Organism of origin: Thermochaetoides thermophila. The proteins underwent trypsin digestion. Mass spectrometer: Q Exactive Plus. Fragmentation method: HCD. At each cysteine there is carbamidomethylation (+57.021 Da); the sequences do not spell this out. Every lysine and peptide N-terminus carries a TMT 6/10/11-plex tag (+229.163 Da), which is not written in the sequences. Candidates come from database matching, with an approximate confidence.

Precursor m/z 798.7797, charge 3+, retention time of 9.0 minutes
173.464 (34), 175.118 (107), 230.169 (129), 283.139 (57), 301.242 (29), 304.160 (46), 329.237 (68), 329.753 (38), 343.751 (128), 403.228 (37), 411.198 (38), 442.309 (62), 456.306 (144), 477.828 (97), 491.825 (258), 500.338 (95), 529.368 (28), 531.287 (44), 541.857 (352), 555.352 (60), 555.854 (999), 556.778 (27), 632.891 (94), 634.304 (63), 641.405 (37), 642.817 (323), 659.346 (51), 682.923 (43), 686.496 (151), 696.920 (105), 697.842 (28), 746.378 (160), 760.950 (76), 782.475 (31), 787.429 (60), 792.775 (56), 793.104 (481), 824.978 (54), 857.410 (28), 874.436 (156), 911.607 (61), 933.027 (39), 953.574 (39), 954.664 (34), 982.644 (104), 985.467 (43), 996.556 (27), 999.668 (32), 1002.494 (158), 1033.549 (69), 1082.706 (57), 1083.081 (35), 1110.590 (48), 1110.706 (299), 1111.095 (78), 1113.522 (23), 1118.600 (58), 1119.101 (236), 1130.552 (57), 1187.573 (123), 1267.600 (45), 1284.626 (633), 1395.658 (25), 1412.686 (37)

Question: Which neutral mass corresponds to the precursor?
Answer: By the relation M = (m/z − 1.00728) × 3, M is 2393.317 Da.

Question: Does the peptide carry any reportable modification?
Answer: No.

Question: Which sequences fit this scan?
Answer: VKPQAQPGQQQSQQVER (99%)

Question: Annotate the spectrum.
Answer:
  175.118 y1
  230.169 intact tag
  283.139 int QPG
  301.242 a1
  304.160 y2
  329.237 b1
  343.751 b2^2
  403.228 y3
  411.198 int QPGQ
  456.306 b4^2
  491.825 b5^2
  531.287 y4
  555.854 b6^2
  556.778 y9-H2O^2
  632.891 b8^2
  634.304 y11-NH3^2
  642.817 y11^2
  659.346 y5
  686.496 b2
  696.920 b9^2
  697.842 y12-H2O^2
  746.378 y6
  760.950 b10^2
  792.775 p-H2O^3
  793.104 p-NH3^3
  824.978 b11^2
  857.410 y7-NH3
  874.436 y7
  911.607 b4
  982.644 b5
  985.467 y8-NH3
  996.556 b14^2
  1002.494 y8
  1033.549 y16^2
  1082.706 a6
  1110.706 b6
  1113.522 y9-NH3
  1130.552 y9
  1187.573 y10
  1267.600 y11-NH3
  1284.626 y11
  1395.658 y12-NH3
  1412.686 y12

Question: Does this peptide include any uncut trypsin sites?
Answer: The peptide contains none.

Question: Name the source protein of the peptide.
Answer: D-arabinitol dehydrogenase-like protein (CTHT_0013330, G0S1E7, Chaetomium thermophilum), residues 53 to 69.